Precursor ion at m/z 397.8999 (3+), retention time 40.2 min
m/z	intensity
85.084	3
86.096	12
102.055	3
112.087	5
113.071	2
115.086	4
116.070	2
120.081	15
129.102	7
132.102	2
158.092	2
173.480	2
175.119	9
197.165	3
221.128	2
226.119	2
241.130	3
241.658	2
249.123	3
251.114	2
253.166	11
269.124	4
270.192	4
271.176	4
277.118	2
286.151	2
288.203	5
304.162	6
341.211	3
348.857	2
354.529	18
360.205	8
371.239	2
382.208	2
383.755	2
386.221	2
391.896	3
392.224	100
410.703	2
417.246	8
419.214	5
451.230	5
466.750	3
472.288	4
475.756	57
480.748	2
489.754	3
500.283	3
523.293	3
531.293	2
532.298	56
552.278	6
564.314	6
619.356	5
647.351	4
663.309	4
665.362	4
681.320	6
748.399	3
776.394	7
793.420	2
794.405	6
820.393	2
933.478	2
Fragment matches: {"86.096": "immonium L/I", "102.055": "immonium E", "112.087": "immonium R-NH3", "120.081": "immonium F", "132.102": "y1+", "221.128": "internal-TF-CO", "249.123": "internal-TF", "270.192": "y2-H2O+", "271.176": "y2-NH3+", "277.118": "internal-FE", "286.151": "internal-RE", "288.203": "y2+", "391.896": "prec-H2O+++", "392.224": "prec-NH3+++", "417.246": "y3+", "466.750": "y7-H2O++", "475.756": "y7++", "500.283": "internal-LRET", "523.293": "y8-H2O++", "532.298": "y8++", "564.314": "y4+", "647.351": "y5-H2O+", "665.362": "y5+", "776.394": "y6-H2O+", "794.405": "y6+", "933.478": "y7-NH3+"}
Candidate: KLRETFERI
Assignment confidence: 0.99
Chemical formula: C53H90N16O15 | Mass error: +0.6 ppm | Explained intensity: 68% | Protein: WW domain-binding protein 11 (WBP11, Q9Y2W2) | Location: 84-92 | Organism: Homo sapiens | Order not fixed by the main ion series: none

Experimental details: Species of origin: Homo sapiens. Experimental condition: run type: fraction series; strain: SK-N-MC expressing HLA-A*02:01; material: cells; health: Ewing sarcoma; treatment: interferon gamma; dose: 100 IU/mL; time: 24 h; extract: HLA class I peptides (bb7.2 immunoprecipitation); fraction: 8. Which protease was used? None; the peptides were measured undigested. MS instrument: Orbitrap Fusion | fragmentation: HCD.